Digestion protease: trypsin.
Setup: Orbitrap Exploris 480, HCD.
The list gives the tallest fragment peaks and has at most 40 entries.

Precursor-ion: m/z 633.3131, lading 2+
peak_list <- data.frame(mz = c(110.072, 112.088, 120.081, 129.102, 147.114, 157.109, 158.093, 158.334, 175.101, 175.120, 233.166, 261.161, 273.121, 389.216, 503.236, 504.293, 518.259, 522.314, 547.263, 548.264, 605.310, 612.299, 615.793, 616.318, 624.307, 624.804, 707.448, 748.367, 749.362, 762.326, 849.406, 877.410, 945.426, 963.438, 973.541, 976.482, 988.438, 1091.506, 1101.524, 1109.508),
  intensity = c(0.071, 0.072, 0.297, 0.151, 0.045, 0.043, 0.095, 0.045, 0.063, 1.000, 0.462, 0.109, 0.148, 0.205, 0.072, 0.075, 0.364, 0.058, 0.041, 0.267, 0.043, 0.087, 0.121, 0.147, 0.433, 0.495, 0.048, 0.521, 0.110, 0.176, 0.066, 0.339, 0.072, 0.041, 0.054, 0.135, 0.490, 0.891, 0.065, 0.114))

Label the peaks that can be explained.
175.120 = y1; 389.216 = y3; 518.259 = y4; 762.326 = y6; 503.236 = y8^2; 261.161 = b2; 504.293 = b4; 748.367 = b6; 877.410 = b7; 976.482 = b8; 1091.506 = b9; 157.109 = y1-H2O; 158.093 = y1-NH3; 273.121 = y2-NH3; 988.438 = y8-NH3; 1101.524 = y9-NH3; 616.318 = b5-NH3; 233.166 = a2; 624.307 = parent-H2O^2; 624.804 = parent-NH3^2; 112.088 = R-NH3 immonium; 120.081 = F immonium

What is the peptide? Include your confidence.
#1 FISREDEVDR (prob. 0.99)

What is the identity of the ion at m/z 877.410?
At m/z 877.410: b7, corresponding to the first 7 residues (FISREDE), charge 1+.

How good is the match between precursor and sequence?
That is an error of +5.4 ppm, since the calculated m/z is 633.3097.